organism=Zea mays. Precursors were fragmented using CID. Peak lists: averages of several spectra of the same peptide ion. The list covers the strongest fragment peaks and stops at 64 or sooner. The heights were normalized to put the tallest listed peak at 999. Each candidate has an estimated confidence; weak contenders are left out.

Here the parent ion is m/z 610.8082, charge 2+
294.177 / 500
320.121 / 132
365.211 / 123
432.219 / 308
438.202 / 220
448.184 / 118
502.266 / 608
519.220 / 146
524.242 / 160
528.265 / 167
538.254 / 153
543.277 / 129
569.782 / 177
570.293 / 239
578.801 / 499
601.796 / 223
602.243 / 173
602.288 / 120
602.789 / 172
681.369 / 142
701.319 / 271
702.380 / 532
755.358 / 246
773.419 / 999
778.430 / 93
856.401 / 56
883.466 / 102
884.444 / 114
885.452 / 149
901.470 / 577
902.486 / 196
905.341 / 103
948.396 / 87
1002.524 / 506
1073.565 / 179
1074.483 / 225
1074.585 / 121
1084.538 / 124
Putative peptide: M(+15.99)ATQATVHAFK 99%
Mods: oxidation on M1 | Cleavages seen: 9 of 10 | Residues whose order the peaks leave open: T6-V7
Peak annotations:
294.177,y2
320.121,b3
365.211,y3
448.184,b4
502.266,y4
519.220,b5
528.265,y10-H2O^2+
578.801,precursor-CH4SO^2+
601.796,precursor-H2O^2+
602.243,b6-H2O
602.288,precursor-NH3^2+
602.789,precursor-NH3^2+ iso1
701.319,b7-H2O
702.380,y6
773.419,y7
856.401,b8
883.466,y8-H2O
884.444,y8-NH3
901.470,y8
902.486,y8 iso1
1002.524,y9
1073.565,y10
1074.483,b10
1074.585,y10 iso1